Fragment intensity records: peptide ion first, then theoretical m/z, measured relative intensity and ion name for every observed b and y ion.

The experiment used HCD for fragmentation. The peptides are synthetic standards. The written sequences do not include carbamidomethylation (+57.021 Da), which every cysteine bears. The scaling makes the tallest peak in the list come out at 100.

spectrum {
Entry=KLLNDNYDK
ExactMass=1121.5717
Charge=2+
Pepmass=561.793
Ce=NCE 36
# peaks
147.113  34% = y1,
242.186  15% = b2,
262.140  40% = y2,
355.270  11% = b3,
425.203  22% = y3,
539.246  33% = y4,
584.340  13% = b5,
654.273  22% = y5,
698.383  11% = b6,
768.316  50% = y6,
861.446  3% = b7,
881.400  100% = y7,
976.473  13% = b8,
994.484  56% = y8
}

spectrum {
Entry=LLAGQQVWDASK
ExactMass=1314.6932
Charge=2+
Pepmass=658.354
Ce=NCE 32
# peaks
147.113  6% = y1,
227.175  71% = b2,
234.145  14% = y2,
298.213  9% = b3,
305.182  16% = y3,
353.182  2% = y6^2,
355.234  2% = b4,
417.211  1% = y7^2,
420.209  24% = y4,
481.241  4% = y8^2,
483.293  3% = b5,
509.751  2% = y9^2,
545.270  4% = y10^2,
601.812  5% = y11^2,
606.288  54% = y5,
611.351  2% = b6,
705.357  31% = y6,
710.420  2% = b7,
833.415  28% = y7,
896.499  1% = b8,
961.474  8% = y8,
1011.526  1% = b9,
1018.495  50% = y9,
1089.532  100% = y10,
1202.616  7% = y11
}

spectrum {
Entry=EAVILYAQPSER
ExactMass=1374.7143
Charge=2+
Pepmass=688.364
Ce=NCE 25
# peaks
175.119  3% = y1,
201.087  31% = b2,
300.155  65% = b3,
304.162  1% = y2,
344.175  1% = y6^2,
391.194  2% = y3,
413.239  42% = b4,
425.706  2% = y7^2,
482.248  4% = y8^2,
488.246  55% = y4,
526.324  22% = b5,
538.790  6% = y9^2,
588.325  2% = y10^2,
616.305  31% = y5,
687.342  60% = y6,
689.387  9% = b6,
760.424  6% = b7,
850.405  100% = y7,
888.483  3% = b8,
963.489  68% = y8,
985.535  1% = b9,
1076.573  29% = y9,
1175.642  3% = y10,
1201.610  1% = b11,
1246.679  1% = y11
}

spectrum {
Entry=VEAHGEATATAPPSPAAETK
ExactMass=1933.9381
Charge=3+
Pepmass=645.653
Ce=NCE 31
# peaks
147.113  4% = y1,
229.118  1% = b2,
248.160  9% = y2,
300.155  1% = b3,
308.669  3% = y6^2,
352.185  1% = y7^2,
377.203  2% = y3,
398.185  2% = b8^2,
400.711  9% = y8^2,
433.704  1% = b9^2,
437.214  4% = b4,
448.240  2% = y4,
449.237  100% = y9^2,
484.228  4% = b10^2,
494.236  2% = b5,
519.277  1% = y5,
616.330  16% = y6,
623.278  7% = b6,
694.315  9% = b7,
703.362  9% = y7,
795.363  9% = b8,
800.415  40% = y8,
866.400  11% = b9,
897.468  75% = y9,
967.448  7% = b10,
1038.485  11% = b11,
1069.552  1% = y11
}

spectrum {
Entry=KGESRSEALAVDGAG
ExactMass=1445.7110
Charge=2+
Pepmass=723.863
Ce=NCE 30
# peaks
147.076  8% = y2,
186.124  3% = b2,
204.098  8% = y3,
315.166  7% = b3,
319.125  13% = y4,
387.691  2% = b7^2,
418.193  10% = y5,
423.209  8% = b8^2,
479.751  31% = b9^2,
489.230  7% = y6,
515.270  100% = b10^2,
523.267  1% = y11^2,
558.299  4% = b5,
564.804  60% = b11^2,
602.314  2% = y7,
622.318  100% = b12^2,
645.331  2% = b6,
650.828  57% = b13^2,
686.347  53% = b14^2,
774.374  8% = b7,
845.411  13% = b8,
958.495  24% = b9,
1029.532  36% = b10,
1128.601  19% = b11,
1132.559  3% = y12,
1243.628  8% = b12,
1300.649  3% = b13,
1318.623  5% = y14
}

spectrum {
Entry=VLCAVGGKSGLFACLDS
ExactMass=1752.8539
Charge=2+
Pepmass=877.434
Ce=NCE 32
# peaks
106.050  1% = y1,
213.160  51% = b2,
221.077  16% = y2,
334.161  12% = y3,
373.190  93% = b3,
444.228  100% = b4,
494.192  32% = y4,
521.789  2% = b11^2,
543.296  38% = b5,
565.229  6% = y5,
595.324  3% = b12^2,
600.317  15% = b6,
657.339  6% = b7,
712.297  6% = y6,
785.434  7% = b8,
872.466  9% = b9,
929.487  10% = b10,
969.435  3% = y9,
1042.571  31% = b11,
1097.530  10% = y10,
1154.551  22% = y11,
1189.640  15% = b12,
1211.573  95% = y12,
1260.677  23% = b13,
1310.641  34% = y13,
1381.678  20% = y14,
1420.708  6% = b14,
1541.709  8% = y15
}

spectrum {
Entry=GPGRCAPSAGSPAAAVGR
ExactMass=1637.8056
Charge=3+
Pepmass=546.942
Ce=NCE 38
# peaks
155.081  4% = b2,
175.119  15% = y1,
212.103  1% = b3,
232.140  7% = y2,
300.140  4% = b6^2,
321.190  28% = y7^2,
331.209  9% = y3,
348.666  4% = b7^2,
368.204  6% = b4,
392.182  5% = b8^2,
402.246  22% = y4,
427.701  4% = b9^2,
456.211  3% = b10^2,
473.283  62% = y5,
499.727  1% = b11^2,
528.235  5% = b5,
544.320  63% = y6,
599.272  19% = b6,
641.373  100% = y7,
696.325  1% = b7,
728.405  10% = y8,
742.873  1% = y16^2,
783.357  7% = b8,
785.426  25% = y9,
854.394  8% = b9,
856.464  8% = y10,
911.415  13% = b10,
943.496  7% = y11,
998.447  9% = b11,
1040.548  1% = y12
}

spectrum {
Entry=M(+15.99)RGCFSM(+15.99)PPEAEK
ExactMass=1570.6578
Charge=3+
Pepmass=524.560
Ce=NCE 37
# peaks
147.113  12% = y1,
261.102  4% = b4^2,
276.155  3% = y2,
287.148  3% = y5^2,
335.674  15% = y6^2,
347.193  10% = y3,
361.165  2% = b3,
378.152  4% = b6^2,
476.235  6% = y4,
521.196  33% = b4,
573.288  37% = y5,
668.264  16% = b5,
670.341  100% = y6,
755.296  11% = b6,
817.376  3% = y7,
902.332  4% = b7
}

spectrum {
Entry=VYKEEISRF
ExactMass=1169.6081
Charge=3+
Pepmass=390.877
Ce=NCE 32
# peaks
166.086  8% = y1,
263.139  1% = b2,
322.187  4% = y2,
409.219  24% = y3,
454.745  20% = y7^2,
520.277  1% = b4,
522.303  18% = y4,
536.277  4% = y8^2,
651.346  33% = y5,
780.389  100% = y6,
908.484  7% = y7
}

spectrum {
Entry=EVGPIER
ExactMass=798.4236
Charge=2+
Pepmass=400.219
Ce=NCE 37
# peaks
175.119  65% = y1,
229.118  2% = b2,
257.653  38% = y4^2,
304.162  50% = y2,
417.246  70% = y3,
514.298  27% = y4,
571.320  100% = y5,
670.388  4% = y6
}

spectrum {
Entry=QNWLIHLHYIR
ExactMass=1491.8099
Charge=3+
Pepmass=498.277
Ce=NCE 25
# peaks
175.119  7% = y1,
243.109  11% = b2,
288.203  4% = y2,
294.666  10% = y4^2,
351.208  15% = y5^2,
396.711  2% = b6^2,
419.738  72% = y6^2,
429.188  3% = b3,
451.266  19% = y3,
476.280  100% = y7^2,
521.783  1% = b8^2,
532.822  79% = y8^2,
542.272  1% = b4,
588.325  34% = y4,
603.314  1% = b9^2,
625.861  72% = y9^2,
655.356  1% = b5,
659.856  1% = b10^2,
682.883  23% = y10^2,
701.409  23% = y5,
792.415  1% = b6,
838.468  9% = y6,
951.552  3% = y7,
1064.636  1% = y8
}

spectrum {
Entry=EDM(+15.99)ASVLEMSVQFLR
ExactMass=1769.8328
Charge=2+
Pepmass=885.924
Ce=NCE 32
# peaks
175.119  22% = y1,
288.203  5% = y2,
392.112  18% = b3,
435.271  8% = y3,
550.181  5% = b5,
563.330  14% = y4,
662.398  7% = y5,
749.430  30% = y6,
880.471  46% = y7,
1009.514  59% = y8,
1122.598  100% = y9,
1221.666  35% = y10,
1308.698  37% = y11,
1379.735  18% = y12
}

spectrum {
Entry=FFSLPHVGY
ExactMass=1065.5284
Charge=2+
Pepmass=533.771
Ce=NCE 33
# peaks
182.081  5% = y1,
239.103  5% = y2,
295.144  24% = b2,
338.171  3% = y3,
382.176  10% = b3,
460.237  1% = y8^2,
475.230  17% = y4,
572.283  100% = y5,
685.367  8% = y6,
729.372  1% = b6,
772.399  40% = y7,
828.440  1% = b7,
919.467  10% = y8
}